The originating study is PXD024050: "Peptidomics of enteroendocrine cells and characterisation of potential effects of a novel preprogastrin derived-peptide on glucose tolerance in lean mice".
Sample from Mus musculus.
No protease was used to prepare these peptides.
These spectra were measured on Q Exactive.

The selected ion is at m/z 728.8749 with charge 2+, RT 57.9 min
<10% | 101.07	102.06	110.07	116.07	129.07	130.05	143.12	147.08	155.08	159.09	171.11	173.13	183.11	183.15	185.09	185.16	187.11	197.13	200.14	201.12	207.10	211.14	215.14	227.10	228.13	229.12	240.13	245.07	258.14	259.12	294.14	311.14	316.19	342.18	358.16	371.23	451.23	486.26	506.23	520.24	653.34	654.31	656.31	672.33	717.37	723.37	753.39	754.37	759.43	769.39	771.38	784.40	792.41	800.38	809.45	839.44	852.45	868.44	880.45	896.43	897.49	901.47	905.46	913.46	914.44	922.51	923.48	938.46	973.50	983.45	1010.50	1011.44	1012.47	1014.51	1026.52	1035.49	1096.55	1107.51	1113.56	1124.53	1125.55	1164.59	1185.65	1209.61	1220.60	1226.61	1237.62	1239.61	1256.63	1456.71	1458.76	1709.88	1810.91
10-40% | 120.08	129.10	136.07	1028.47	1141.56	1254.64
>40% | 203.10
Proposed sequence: DLEKWQNNLLPS
Probability correct: 0.99
Monoisotopic mass: 1455.7358 Da
Mass error: -0.4 ppm
Share of listed intensity explained: 53%
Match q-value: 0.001
Measured neutral mass: 1455.735 Da
Order not fixed by the main ion series: D1-L2, Q6-N7, P11-S12
What each peak is: {"203.10": "y2", "316.19": "y3", "229.12": "b2", "358.16": "b3", "486.26": "b4", "672.33": "b5", "914.44": "b7", "1028.47": "b8", "1141.56": "b9", "1254.64": "b10", "185.09": "y2-18", "654.31": "b5-18", "896.43": "b7-18", "1011.44": "b8-17", "506.23": "b8-17^2", "1124.53": "b9-17", "1237.62": "b10-17", "201.12": "a2", "1113.56": "a9", "183.15": "internal LP-28", "200.14": "internal NL-28", "211.14": "internal LP", "228.13": "internal NL", "240.13": "internal EK-18", "258.14": "internal EK", "342.18": "internal NNL", "371.23": "internal LEK", "101.07": "Q immonium", "102.06": "E immonium", "159.09": "W immonium"}